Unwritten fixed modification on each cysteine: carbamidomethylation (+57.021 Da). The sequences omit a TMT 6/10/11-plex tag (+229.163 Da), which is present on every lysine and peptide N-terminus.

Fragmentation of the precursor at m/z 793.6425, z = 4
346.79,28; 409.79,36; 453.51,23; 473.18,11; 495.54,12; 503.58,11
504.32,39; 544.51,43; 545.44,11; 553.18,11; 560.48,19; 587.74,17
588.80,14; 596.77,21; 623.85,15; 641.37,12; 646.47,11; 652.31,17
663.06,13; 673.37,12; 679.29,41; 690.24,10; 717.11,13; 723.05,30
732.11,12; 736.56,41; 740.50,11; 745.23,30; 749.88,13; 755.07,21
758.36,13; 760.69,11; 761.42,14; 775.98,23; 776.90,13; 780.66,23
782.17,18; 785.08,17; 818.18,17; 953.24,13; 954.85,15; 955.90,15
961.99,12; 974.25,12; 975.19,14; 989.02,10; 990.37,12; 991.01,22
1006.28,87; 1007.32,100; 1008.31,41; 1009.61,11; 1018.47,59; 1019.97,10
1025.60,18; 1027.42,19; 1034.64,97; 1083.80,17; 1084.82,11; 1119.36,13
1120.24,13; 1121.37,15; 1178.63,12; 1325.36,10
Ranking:
1. APGS(+79.97)PVSSLSADQASSSTLLPLNSGEFSR	uncertain
Precursor neutral mass: 3170.541 Da
Peak annotations: y9 1006.28 | y10^2+ 560.48 | y18^2+ 954.85 | y19^2+ 990.37 | b6^2+ 409.79 | b20^2+ 1083.80 | b14-H3PO4^2+ 740.50

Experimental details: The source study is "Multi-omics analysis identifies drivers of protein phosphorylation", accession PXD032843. Organism: Mus musculus. Recorded for this sample: strain: Collaborative Cross strains (mixed in multiplex); material: liver; treatment: fasted 6 hours; extract: Fe-NTA phosphopeptide enrichment; multiplexed samples: male and female mice of 58 Collaborative Cross strains plus pooled reference. The digestion used trypsin. Ions fragmented via CID. Expect fragment mass errors of up to 0.5 m/z.